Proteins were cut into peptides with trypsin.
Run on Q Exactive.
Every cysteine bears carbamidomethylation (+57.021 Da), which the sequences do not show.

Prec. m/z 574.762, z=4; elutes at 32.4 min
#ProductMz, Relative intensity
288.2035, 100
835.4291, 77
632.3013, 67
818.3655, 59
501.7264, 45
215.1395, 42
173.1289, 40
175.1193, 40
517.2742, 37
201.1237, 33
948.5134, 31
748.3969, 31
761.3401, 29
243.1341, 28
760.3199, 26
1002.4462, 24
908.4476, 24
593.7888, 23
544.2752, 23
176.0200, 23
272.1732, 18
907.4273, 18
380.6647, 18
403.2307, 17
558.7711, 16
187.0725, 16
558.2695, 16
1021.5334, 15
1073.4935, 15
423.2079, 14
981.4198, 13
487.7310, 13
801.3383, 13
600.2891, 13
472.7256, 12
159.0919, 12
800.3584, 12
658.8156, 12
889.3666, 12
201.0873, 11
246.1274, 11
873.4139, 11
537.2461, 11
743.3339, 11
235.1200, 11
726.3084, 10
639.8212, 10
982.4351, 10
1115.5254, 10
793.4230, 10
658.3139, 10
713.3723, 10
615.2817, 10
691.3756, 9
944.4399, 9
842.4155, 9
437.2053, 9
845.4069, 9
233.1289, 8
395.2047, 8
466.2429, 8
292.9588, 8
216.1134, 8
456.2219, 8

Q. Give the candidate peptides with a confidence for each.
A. LEPHHVECIAEYGEDNDLR - 0.99

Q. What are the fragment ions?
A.
y(1)	175.1193
int GE	187.0725
int AE	201.0873
a(2)	215.1395
int PH	235.1200
b(2)	243.1341
y(2)	288.2035
y(3)	403.2307
b(8)²⁺	501.7264
y(4)	517.2742
b(9)²⁺	558.2695
b(9)²⁺ iso1	558.7711
b(10)²⁺	593.7888
int PHHVE	600.2891
y(5)	632.3013
b(11)²⁺	658.3139
b(11)²⁺ iso1	658.8156
b(6)	713.3723
y(6)-H2O	743.3339
int PHHVEC	760.3199
y(6)	761.3401
y(7)-H2O	800.3584
y(7)-NH3	801.3383
y(7)	818.3655
b(7)	842.4155
y(8)	981.4198
b(8)	1002.4462
b(9)	1115.5254